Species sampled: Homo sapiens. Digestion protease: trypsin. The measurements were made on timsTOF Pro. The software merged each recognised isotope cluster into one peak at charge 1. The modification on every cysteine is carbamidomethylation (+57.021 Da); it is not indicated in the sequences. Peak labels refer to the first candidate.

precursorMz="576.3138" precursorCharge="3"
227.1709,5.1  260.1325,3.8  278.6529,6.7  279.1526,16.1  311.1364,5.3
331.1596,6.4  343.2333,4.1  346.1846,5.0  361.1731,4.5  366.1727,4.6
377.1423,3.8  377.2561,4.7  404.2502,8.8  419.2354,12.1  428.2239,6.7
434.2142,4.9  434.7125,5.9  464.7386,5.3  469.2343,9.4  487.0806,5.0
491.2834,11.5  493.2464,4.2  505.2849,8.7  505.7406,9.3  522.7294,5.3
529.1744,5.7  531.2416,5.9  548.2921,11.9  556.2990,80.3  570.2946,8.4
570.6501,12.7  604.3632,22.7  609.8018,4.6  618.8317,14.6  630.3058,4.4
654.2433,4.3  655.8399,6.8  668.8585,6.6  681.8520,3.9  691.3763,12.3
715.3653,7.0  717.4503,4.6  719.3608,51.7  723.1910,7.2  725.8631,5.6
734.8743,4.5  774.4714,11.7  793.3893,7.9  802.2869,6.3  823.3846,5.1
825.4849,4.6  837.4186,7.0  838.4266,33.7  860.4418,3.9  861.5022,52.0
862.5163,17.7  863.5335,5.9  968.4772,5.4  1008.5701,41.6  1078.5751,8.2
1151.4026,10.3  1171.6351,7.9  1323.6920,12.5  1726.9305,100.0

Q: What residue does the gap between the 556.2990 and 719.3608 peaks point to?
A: The observed gap, 163.0618, agrees with the residue mass of tyrosine (Y), 163.0633.

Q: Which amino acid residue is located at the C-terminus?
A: Lysine, symbol K.

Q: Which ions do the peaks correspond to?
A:
404.25	y4
491.28	y5 +S
604.36	y6 +L
717.45	y7 +L
774.47	y8 +G
861.50	y9 +S
1008.57	y10 +F
1171.64	y11 +Y
419.24	b3 +RYV
556.30	b4 +H
278.65	b4++
719.36	b5 +Y
505.74	b8++ +FSG
618.83	b10++ +LL
1323.69	b11 +S
681.85	b12-H2O++
725.86	b13-NH3++
1726.93	prec
311.14	int YF

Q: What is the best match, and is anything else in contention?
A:
1) RYVHYFSGLLSGSIK | high

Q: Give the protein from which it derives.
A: Tensin-1 (TNS1, Q9HBL0), residues 289 to 303.

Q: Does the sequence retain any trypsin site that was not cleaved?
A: Missed after R1; count 1.

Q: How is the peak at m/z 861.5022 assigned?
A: m/z 861.5022 is assigned as y9, that is, the last 9 residues (SGLLSGSIK), charge 1+.